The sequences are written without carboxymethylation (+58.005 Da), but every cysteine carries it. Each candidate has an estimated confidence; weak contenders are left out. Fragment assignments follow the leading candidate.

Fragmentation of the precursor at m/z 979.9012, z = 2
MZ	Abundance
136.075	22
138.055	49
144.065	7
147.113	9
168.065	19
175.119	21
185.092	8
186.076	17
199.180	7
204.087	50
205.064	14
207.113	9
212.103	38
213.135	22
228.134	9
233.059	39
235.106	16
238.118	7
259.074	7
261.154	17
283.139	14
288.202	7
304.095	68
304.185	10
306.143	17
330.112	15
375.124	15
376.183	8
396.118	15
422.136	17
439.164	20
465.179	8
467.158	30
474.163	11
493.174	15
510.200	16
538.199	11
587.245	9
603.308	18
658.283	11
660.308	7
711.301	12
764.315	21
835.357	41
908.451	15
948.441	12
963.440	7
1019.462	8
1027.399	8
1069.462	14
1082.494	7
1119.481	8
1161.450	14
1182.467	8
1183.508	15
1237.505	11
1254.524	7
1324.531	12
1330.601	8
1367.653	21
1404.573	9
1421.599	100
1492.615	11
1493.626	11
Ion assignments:
147.113 → y1 +K
261.154 → y2 +N
376.183 → y3 +D
603.308 → y6 +GGL
764.315 → y7 +C
835.357 → y8 +A
948.441 → y9 +I
1019.462 → y10 +A
1237.505 → y12 +GC
1324.531 → y13 +S
1421.599 → y14 +P
711.301 → y14 2+
1492.615 → y15 +A
233.059 → b2 +AC
304.095 → b3 +A
467.158 → b4 +Y
538.199 → b5 +A
1404.573 → y14-NH3
205.064 → a2
439.164 → a4
510.200 → a5
185.092 → int. PS
207.113 → int. AY-CO
228.134 → int. GGL
235.106 → int. AY
306.143 → int. AYA
396.118 → int. CAY
474.163 → int. PSGCA
587.245 → int. PSGCAI
136.075 → Imm-Y
1493.626 → y15 iso1
Candidates:
#1 ACAYAPSGCAIACGGLDNK (confidence 0.99)
Theoretical neutral mass: 1957.7856 Da; Error: +1.1 ppm; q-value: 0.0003; Observed mass: 1957.788 Da; Order not shown by the fragments: A1-C2, G8-C9, G14-L16

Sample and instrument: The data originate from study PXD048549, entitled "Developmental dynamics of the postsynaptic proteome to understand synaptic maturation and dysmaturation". Organisms in this study: Callithrix jacchus and Mus musculus. Sample conditions: health: normal; time: adult; extract: postsynaptic density fraction. The digesting enzyme was trypsin. Tandem mass spectra were obtained on Q Exactive HF-X by means of HCD fragmentation.